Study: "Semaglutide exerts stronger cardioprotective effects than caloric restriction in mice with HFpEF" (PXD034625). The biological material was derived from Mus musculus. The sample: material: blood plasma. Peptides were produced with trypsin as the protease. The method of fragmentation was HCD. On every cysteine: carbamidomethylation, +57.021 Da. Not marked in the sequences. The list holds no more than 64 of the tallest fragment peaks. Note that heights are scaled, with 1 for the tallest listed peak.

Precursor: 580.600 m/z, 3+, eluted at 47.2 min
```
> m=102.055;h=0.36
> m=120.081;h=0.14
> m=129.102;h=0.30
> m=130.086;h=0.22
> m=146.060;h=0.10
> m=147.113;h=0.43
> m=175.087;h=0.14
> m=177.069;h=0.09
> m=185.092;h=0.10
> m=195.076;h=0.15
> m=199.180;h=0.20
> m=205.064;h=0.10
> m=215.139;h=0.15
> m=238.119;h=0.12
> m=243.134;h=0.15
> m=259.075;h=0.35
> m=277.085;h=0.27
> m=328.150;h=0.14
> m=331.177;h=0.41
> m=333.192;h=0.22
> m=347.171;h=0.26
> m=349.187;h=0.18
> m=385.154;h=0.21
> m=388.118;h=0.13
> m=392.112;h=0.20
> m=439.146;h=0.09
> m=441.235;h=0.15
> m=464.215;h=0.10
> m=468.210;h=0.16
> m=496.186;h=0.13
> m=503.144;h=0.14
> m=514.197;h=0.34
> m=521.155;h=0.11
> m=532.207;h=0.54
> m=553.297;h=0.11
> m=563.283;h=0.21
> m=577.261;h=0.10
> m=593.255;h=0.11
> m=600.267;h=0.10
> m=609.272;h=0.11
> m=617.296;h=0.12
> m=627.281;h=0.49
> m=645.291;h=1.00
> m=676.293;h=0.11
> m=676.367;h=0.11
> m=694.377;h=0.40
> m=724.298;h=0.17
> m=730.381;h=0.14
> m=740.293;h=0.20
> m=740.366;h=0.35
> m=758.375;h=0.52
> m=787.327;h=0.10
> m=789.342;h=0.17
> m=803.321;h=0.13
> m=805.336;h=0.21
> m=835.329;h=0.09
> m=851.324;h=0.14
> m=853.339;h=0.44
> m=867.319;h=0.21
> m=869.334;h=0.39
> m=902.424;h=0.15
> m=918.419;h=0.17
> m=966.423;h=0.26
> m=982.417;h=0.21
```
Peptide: M(ox)GPTELLIEM(diox)EDWK
How sure: 0.90
PTMs: oxidation on M1 and dioxidation on M10 | Molecular formula: C75H118N16O27S2 | Calculated monoisotopic mass: 1738.7794 Da | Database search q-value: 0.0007 | Protein's organism: Mus musculus
Assignments: {"102.055": "Imm-E", "129.102": "y1-H2O", "130.086": "y1-NH3", "147.113": "y1", "177.069": "a2", "205.064": "b2", "215.139": "int EL-CO", "238.119": "b3-CH4SO", "243.134": "int EL", "328.150": "int PTE", "333.192": "y2", "385.154": "b4-H2O", "441.235": "int PTEL", "468.210": "b5-CH4SO", "514.197": "b5-H2O", "532.207": "b5", "577.261": "y4", "617.296": "a6", "627.281": "b6-H2O", "645.291": "b6", "694.377": "b7-CH4SO", "730.381": "a7", "740.293": "y5", "740.366": "b7-H2O", "758.375": "b7", "851.324": "y6-H2O", "869.334": "y6", "982.417": "y7"}